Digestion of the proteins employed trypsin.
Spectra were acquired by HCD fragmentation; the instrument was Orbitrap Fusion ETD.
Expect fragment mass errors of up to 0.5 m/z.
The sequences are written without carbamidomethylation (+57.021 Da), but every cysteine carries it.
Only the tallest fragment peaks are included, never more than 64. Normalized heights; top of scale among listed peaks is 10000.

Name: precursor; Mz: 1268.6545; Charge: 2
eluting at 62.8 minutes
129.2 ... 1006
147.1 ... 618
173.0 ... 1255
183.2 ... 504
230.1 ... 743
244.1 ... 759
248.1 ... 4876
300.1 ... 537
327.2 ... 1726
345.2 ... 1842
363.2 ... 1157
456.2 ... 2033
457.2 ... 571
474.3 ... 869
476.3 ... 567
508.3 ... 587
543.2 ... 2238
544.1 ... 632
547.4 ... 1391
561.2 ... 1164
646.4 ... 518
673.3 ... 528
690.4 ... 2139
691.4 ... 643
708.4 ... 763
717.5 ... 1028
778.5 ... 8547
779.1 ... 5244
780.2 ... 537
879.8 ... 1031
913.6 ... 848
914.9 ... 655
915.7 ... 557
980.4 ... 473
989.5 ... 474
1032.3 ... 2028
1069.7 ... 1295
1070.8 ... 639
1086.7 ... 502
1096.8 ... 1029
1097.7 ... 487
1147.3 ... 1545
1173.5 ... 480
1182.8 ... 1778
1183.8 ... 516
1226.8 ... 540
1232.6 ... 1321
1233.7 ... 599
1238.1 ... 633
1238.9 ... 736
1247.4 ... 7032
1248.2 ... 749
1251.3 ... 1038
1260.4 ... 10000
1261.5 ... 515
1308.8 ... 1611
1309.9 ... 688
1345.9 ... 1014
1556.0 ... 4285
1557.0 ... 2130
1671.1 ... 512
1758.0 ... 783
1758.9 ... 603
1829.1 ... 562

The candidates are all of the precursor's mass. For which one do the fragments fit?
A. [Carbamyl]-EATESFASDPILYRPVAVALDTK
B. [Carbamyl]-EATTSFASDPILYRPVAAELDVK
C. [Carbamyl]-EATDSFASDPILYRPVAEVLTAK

[Carbamyl]-EATESFASDPILYRPVAVALDTK (A).

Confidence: 0.90
Labelled peaks:
- 778.5: y14^2+
- 248.1: y2
- 1556.0: y14
- 543.2: b5-H2O
- 690.4: b6-H2O
- 1557.0: y14 13C
- 456.2: b4-H2O
- 1032.3: y19^2+
- 345.2: b3 or y3-H2O
- 1182.8: y22^2+
- 327.2: b3-H2O
- 1147.3: y21^2+
- 547.4: y5
- 1232.6: y11
- 1069.7: y10
- 173.0: b1
- 561.2: b5
- 363.2: y3
- 879.8: y16^2+
- 1096.8: y20^2+
- 717.5: y7
- 1345.9: y12
- 129.2: y1-H2O
- 474.3: b4
- 913.6: y9
- 1758.0: y16
- 708.4: b6
- 244.1: b2
- 230.1: y2-H2O
- 691.4: b6-H2O 13C
- 1070.8: y10 13C
- 544.1: b5-H2O 13C
- 147.1: y1
- 1758.9: y16 13C
- 1233.7: y11 13C
- 457.2: b4-H2O 13C
- 476.3: y4
- 1829.1: y17
- 646.4: y6
- 1173.5: b11-H2O